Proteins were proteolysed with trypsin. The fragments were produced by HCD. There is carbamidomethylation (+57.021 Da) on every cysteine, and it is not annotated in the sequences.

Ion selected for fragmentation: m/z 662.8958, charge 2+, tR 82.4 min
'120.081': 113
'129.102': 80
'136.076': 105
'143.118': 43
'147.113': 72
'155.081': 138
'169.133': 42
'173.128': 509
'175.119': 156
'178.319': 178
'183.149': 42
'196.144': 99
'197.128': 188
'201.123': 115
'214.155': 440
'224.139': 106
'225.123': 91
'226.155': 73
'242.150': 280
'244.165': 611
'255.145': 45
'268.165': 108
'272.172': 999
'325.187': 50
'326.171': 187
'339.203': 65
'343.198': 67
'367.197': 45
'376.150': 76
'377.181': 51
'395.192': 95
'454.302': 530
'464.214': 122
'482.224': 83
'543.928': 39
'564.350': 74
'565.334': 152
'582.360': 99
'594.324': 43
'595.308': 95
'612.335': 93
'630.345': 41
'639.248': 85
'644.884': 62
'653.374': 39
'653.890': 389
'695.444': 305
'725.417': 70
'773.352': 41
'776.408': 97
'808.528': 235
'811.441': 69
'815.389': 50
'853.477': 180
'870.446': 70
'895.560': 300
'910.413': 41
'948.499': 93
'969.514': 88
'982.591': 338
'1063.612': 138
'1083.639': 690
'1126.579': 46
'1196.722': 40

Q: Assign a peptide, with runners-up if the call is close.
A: QLTSSLLQPLPK
Certainty: almost certain, 99%
Other candidates: none close

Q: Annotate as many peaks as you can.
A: 129.10 (y1-H2O), 147.11 (y1), 173.13 (internal SL-CO), 201.12 (internal SL), 214.16 (a2), 224.14 (b2-H2O), 225.12 (b2-NH3), 226.16 (y2-H2O), 242.15 (b2), 244.17 (y2), 325.19 (b3-H2O), 326.17 (b3-NH3), 339.20 (internal LQP), 343.20 (b3), 454.30 (y4), 565.33 (y5-NH3), 582.36 (y5), 612.34 (b6-H2O), 630.35 (b6), 653.89 (parent-H2O++), 695.44 (y6), 725.42 (b7-H2O), 808.53 (y7), 853.48 (b8-H2O), 895.56 (y8), 982.59 (y9), 1063.61 (b10-H2O), 1083.64 (y10), 1196.72 (y11)